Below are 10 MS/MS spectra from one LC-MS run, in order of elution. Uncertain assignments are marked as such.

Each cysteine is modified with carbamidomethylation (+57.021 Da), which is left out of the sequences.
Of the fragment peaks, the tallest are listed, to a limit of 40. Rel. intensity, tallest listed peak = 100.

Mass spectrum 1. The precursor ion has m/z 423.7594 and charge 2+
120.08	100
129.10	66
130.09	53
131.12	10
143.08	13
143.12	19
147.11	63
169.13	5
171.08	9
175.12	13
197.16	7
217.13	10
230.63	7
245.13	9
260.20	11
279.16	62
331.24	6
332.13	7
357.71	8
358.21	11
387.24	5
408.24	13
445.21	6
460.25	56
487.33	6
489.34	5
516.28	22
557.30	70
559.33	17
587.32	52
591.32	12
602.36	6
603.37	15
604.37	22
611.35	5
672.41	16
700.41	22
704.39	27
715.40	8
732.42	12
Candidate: K[Methyl]LMEALK [fair]; alternatively K[Methyl]IMEALK [speculative]
These differ only by I and L, which have the same mass.
Peak labels, assuming the first:
129.10  y1-18
130.09  y1-17
147.11  y1
260.20  y2
331.24  y3
332.13  MEA internal
387.24  b3
445.21  LMEA internal
516.28  b4
559.33  a5
587.32  b5
591.32  y5
672.41  a6
700.41  b6

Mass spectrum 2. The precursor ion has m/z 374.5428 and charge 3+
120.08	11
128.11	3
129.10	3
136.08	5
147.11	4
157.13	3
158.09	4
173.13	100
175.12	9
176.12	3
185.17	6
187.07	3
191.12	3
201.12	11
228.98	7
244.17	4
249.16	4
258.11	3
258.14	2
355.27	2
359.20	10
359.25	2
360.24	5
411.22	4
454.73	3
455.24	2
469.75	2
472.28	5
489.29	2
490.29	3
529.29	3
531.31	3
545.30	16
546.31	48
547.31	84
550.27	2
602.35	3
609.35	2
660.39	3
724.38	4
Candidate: VLSPDHIPSR via the M+1 peak [good]
PTMs: none; Chemical formula: C49H81N15O15; Matched intensity: 12%
Peak labels:
158.09  y1-17
175.12  y1
185.17  a2
359.20  y3
411.22  y7(2+)
454.73  y8(2+)
472.28  y4
609.35  y5
724.38  y6

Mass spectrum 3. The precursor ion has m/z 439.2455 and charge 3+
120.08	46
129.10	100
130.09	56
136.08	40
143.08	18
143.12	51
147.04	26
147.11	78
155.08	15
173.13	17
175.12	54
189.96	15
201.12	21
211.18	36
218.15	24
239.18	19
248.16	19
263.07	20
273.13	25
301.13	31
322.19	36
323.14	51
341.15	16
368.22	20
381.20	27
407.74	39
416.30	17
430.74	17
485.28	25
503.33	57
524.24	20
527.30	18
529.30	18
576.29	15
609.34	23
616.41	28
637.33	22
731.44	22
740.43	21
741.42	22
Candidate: ENLK[Methyl]QLEQATK [speculative]; alternatively E[Methyl]NLKQLEQATK [speculative]
Same sequence; the site is what is uncertain.
Peak labels, assuming the first:
129.10  y1-18
130.09  y1-17
147.11  y1
248.16  y2
576.29  y5
609.34  b5-18
740.43  b6

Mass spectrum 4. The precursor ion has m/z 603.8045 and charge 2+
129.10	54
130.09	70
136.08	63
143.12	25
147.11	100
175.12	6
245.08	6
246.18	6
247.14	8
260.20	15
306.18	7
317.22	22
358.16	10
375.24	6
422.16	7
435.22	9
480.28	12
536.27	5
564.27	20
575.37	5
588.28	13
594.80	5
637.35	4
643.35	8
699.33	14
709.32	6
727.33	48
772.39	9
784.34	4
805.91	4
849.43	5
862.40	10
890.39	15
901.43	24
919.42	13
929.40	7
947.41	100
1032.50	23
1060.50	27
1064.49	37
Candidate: K[Methyl]YEEYYGIK [good]
PTMs: methylation on K1; Chemical formula: C58H83N11O17; Matched intensity: 88%
Peak labels:
129.10  y1-18
130.09  y1-17
136.08  imm(Y)
147.11  y1
260.20  y2
306.18  b2
317.22  y3
422.16  YEE internal
435.22  b3
480.28  y4
536.27  a4
564.27  b4
594.80  p-18(2+)
643.35  y5
699.33  a5
709.32  b5-18
727.33  b5
772.39  y6
862.40  a6
890.39  b6
901.43  y7
919.42  a7
929.40  b7-18
947.41  b7
1032.50  a8
1060.50  b8
1064.49  y8

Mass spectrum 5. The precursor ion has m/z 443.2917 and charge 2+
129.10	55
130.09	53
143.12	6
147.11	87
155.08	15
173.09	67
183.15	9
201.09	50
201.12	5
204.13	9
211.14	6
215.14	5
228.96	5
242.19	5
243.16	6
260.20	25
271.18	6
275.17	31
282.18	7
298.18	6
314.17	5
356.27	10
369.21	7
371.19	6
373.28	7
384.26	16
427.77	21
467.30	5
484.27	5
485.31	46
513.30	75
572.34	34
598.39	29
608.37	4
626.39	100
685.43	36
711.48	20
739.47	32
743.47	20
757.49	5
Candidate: K[Methyl]GAIELLK [good]
PTMs: methylation on K1; Chemical formula: C41H76N10O11; Matched intensity: 64%
Peak labels:
129.10  y1-18
130.09  y1-17
147.11  y1
242.19  y2-18
260.20  y2
271.18  b3
314.17  AIE internal
356.27  a4
371.19  GAIE internal
373.28  y3
384.26  b4
485.31  a5
513.30  b5
598.39  a6
608.37  b6-18
626.39  b6
711.48  a7
739.47  b7
743.47  y7

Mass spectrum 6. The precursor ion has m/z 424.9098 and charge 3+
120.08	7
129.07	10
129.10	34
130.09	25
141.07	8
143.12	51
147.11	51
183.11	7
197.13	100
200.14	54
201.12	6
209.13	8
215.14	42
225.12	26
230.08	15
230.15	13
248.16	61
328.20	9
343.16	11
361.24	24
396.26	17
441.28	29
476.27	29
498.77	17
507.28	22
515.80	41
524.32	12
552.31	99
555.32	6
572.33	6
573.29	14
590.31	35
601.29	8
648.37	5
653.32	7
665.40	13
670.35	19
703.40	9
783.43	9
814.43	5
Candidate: ELGK[Methyl]QLNDLTK [good]
PTMs: methylation on K4; Chemical formula: C55H97N15O19; Matched intensity: 68%
Peak labels:
129.10  y1-18
130.09  y1-17
147.11  y1
200.14  GK[Methyl] internal
215.14  a2
225.12  b2-18
230.08  ND internal
230.15  y2-18
248.16  y2
328.20  GK[Methyl]Q internal
343.16  LND internal
361.24  y3
441.28  LGK[Methyl]Q internal
476.27  y4
507.28  y9-17(2+)
515.80  y9(2+)
552.31  b5-18
573.29  y5-17
590.31  y5
665.40  b6-18
703.40  y6
814.43  y7-17

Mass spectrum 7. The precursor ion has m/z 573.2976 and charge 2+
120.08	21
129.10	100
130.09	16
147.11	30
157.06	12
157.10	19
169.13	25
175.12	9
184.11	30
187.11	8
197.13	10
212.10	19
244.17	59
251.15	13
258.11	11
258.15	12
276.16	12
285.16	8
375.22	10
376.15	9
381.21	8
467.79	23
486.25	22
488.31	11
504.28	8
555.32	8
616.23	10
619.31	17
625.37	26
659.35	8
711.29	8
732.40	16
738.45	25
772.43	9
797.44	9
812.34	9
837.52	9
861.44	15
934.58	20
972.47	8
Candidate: no peptide assigned

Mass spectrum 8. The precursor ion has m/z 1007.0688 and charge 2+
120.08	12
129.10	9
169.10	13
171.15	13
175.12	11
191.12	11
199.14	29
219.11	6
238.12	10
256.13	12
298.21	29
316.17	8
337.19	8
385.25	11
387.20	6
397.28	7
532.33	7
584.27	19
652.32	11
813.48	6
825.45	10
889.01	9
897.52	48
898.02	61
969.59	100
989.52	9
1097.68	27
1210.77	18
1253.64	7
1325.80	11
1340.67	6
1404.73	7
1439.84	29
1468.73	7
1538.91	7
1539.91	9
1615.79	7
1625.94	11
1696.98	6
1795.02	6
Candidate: AFPASVNDLKPAAVVFPLR via the M+1 peak [firm]
PTMs: none; Chemical formula: C95H150N24O24; Matched intensity: 81%
Peak labels:
120.08  imm(F)
169.10  PA internal
171.15  VV-28 internal
175.12  y1
191.12  a2
199.14  VV internal
219.11  b2
238.12  PAS-18 internal
256.13  PAS internal
316.17  b3
385.25  y3
387.20  b4
532.33  y4
584.27  PASVND internal
813.48  y15(2+)
889.01  y17-17(2+)
897.52  y17(2+)
898.02  y17(2+) M+1
969.59  y9
1097.68  y10
1210.77  y11
1325.80  y12
1439.84  y13
1538.91  y14
1539.91  y14 M+1
1625.94  y15
1696.98  y16

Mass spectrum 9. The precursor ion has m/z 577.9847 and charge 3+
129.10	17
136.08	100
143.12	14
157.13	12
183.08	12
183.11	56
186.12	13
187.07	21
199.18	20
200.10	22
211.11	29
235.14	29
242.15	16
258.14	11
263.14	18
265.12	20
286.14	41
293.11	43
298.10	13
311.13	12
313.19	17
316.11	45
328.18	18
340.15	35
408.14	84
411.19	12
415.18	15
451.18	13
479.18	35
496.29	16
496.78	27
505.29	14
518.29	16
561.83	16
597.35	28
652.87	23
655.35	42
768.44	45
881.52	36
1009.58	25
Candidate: EVE[Dehydrated]AQALQIIHELTR [tentative]; alternatively E[Dehydrated]VEAQALQIIHELTR [speculative]
Same sequence; the site is what is uncertain.
Peak labels, assuming the first:
186.12  y3-18(2+)
211.11  b2-18
311.13  E[Dehydrated]AQ internal
313.19  QAL internal
328.18  y5(2+)
340.15  b3
411.19  b4
496.29  y8-18(2+)
496.78  y8-17(2+)
505.29  y8(2+)
518.29  y4
561.83  y9(2+)
597.35  y10(2+)
652.87  y11-17(2+)
655.35  y5
768.44  y6
881.52  y7
1009.58  y8

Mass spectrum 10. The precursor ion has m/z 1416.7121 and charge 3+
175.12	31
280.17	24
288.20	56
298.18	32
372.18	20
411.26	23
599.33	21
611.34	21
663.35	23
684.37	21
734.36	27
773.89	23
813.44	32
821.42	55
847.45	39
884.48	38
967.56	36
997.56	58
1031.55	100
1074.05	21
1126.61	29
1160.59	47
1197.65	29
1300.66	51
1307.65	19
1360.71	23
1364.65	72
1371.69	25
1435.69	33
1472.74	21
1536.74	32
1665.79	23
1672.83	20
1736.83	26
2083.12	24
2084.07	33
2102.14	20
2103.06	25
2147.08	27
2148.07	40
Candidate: TVGGKEQLAIEAYADALEEIPSILAETAGMEPISTLMDLR via the M+2 peak [tentative]
Peak labels:
175.12  y1
280.17  IPS-18 internal
288.20  y2
298.18  IPS internal
372.18  LEE internal
411.26  IPSI internal
599.33  b12(2+)
773.89  b15(2+)
813.44  b8
884.48  b9
997.56  b10
1126.61  b11
1197.65  b12
1360.71  b13
1672.83  y31-18(2+)

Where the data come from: Recorded for this sample: organism: Metallosphaera javensis; material: whole cells; treatment: none (host monoculture). Proteins were cut into peptides with trypsin. Setup: Orbitrap Exploris 480, HCD.